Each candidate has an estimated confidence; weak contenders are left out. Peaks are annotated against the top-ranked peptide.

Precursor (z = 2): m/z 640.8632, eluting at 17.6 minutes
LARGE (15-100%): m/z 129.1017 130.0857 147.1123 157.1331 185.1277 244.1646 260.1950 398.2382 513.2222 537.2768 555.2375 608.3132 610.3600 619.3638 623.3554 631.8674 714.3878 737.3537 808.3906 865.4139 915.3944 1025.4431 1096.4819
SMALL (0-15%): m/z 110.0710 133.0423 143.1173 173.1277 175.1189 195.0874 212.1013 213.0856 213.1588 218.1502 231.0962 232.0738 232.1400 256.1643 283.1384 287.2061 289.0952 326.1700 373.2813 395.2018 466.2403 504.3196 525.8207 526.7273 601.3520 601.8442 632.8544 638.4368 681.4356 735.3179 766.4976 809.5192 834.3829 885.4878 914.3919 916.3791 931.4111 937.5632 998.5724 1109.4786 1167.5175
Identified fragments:
ion	m/z
y(1)	147.1123
y(2)	260.1950
y(3)	373.2813
y(5)	681.4356
y(7)	937.5632
y(8)++	525.8207
b(2)	231.0962
b(6)	737.3537
y(1)-H2O	129.1017
y(1)-NH3	130.0857
b(2)-H2O	213.0856
b(3)-H2O	326.1700
precursor-H2O++	631.8674
imm H	110.0710
Match: ETLQQHK[+43.0058]LLK
Assignment confidence: 85%
Modified residues: carbamylation on K7
Calculated mass: 1279.7248 Da
Precursor error: -10.1 ppm
Share of listed intensity explained: 22%
Bonds covered: 7 of 9
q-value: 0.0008
Neutral mass: 1279.712 Da
Stretches of unproven order: E1-T2

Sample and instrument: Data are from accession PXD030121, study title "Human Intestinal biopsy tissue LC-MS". The sample was taken from Homo sapiens. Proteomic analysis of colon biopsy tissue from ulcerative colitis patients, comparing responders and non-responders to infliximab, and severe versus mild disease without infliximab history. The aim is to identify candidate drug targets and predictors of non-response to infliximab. The sample: material: colon biopsy tissue; clinical group: severe ulcerative colitis; treatment: none (no infliximab history). The digesting enzyme was trypsin. Fragmentation: HCD; instrument: Orbitrap Exploris 480.